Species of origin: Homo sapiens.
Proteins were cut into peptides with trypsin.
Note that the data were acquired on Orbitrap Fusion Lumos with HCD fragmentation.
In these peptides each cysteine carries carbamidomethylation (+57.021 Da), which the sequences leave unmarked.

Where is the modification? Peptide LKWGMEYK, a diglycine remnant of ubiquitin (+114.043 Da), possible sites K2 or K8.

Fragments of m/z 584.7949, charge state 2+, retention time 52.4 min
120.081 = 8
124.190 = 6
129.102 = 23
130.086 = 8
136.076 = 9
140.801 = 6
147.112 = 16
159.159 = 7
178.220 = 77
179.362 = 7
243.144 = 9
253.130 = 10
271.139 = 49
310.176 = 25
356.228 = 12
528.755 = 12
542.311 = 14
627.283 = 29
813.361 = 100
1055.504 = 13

The ion evidence from y(2) at 310.176, y(5) at 627.283 and y(6) at 813.361 matches a modified K2 and not a modification on K8. Localized to K2: LK(+114.04)WGMEYK.

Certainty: confident
Peaks accounted for: 129.102 y(1)-H2O, 130.086 y(1)-NH3, 136.076 imm Y, 147.112 y(1), 310.176 y(2), 356.228 b(2), 542.311 b(3), 627.283 y(5), 813.361 y(6), 1055.504 y(7)